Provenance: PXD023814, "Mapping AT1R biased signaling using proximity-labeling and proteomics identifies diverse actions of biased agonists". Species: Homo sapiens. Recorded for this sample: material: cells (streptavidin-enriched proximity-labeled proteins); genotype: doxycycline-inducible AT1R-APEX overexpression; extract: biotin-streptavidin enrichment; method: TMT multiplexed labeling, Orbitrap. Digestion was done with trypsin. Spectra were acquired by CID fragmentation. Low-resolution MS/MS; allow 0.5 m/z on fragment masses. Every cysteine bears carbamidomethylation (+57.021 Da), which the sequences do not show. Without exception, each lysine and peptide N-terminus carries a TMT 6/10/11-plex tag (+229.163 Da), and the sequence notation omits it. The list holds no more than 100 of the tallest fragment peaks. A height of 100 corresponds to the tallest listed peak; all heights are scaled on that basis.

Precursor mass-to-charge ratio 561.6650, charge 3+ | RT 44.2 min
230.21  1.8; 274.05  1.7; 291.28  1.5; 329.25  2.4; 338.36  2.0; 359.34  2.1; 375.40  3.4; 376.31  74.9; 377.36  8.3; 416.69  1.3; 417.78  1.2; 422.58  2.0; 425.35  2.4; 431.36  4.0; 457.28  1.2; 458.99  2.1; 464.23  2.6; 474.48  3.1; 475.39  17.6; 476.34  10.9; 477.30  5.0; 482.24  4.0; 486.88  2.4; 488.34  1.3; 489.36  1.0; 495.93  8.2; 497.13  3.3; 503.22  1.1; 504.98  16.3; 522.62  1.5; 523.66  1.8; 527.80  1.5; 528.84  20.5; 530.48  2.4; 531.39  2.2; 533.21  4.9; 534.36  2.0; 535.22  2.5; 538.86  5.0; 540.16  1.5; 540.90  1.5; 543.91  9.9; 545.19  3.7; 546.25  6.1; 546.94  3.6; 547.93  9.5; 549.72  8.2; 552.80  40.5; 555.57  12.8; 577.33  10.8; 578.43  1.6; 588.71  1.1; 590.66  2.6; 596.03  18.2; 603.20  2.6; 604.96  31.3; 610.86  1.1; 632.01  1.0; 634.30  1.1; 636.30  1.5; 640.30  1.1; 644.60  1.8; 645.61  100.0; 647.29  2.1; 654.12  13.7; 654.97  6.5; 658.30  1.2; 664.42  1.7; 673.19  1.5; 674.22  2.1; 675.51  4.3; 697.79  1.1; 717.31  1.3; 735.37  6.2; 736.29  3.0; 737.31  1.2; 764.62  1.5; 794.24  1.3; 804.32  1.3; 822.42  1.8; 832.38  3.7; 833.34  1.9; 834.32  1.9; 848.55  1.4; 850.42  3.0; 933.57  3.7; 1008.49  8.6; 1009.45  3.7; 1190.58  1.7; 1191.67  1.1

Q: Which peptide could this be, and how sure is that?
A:
#1 SFLGTSGELSVK (99%)

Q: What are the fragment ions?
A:
y4 2+	338.36
y1	376.31
y1 iso1	377.36
b2	464.23
y2	475.39
b8-H2O 2+	495.93
b8 2+	504.98
precursor-H2O 3+	555.57
b3	577.33
b3 iso1	578.43
b10-H2O 2+	596.03
b10 2+	604.96
b11-H2O 2+	645.61
b11 2+	654.12
y4	675.51
b5	735.37
b5 iso1	736.29
b8	1008.49
b8 iso1	1009.45

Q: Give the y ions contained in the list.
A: y1, y2 and y4.

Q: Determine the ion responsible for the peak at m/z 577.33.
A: m/z 577.33 is assigned as b3, that is, the first 3 residues (SFL), charge 1+.

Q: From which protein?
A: Inactive tyrosine-protein kinase PEAK1 (PEAK1, Q9H792), residues 643 to 654.